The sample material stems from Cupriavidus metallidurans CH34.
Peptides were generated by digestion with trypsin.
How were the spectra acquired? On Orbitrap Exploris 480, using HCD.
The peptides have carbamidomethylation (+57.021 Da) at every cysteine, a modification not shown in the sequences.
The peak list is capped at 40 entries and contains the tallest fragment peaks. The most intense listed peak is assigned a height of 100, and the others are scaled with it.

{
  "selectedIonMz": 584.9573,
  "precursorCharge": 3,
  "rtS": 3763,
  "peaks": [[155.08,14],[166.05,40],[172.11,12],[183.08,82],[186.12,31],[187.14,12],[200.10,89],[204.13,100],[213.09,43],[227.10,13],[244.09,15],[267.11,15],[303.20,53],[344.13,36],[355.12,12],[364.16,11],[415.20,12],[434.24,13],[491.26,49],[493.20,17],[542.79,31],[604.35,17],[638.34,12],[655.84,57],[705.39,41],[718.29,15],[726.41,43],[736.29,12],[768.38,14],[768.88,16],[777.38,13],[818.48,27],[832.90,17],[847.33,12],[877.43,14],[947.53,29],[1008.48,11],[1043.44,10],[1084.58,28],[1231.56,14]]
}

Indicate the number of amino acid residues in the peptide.
16 amino acid residues.

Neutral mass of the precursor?
1751.850 Da. Working: subtract the proton mass 1.00728 from the m/z, then multiply by 3.

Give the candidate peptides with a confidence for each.
AQENPEHEITIGMVGK, 0.99

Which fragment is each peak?
y(2) = 204.13, y(3) = 303.20, y(4) = 434.24, y(5) = 491.26, y(6) = 604.35, y(7) = 705.39, y(8) = 818.48, y(10) = 1084.58, y(10)²⁺ = 542.79, y(12)²⁺ = 655.84, y(14)²⁺ = 777.38, b(2) = 200.10, y(2)-H2O = 186.12, y(14)-H2O²⁺ = 768.38, y(15)-NH3²⁺ = 832.90, b(2)-NH3 = 183.08, a(2) = 172.11, int. PE = 227.10, int. EN = 244.09, int. EH = 267.11, int. PEHE = 493.20, y(14)-H2O²⁺ iso1 = 768.88

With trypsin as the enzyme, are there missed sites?
None were missed.

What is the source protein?
CTP synthase (pyrG, Q1LPI8), residues 286 to 301.

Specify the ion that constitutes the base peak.
m/z 204.13 is identified as y(2), representing the last 2 residues (GK), charge 1+.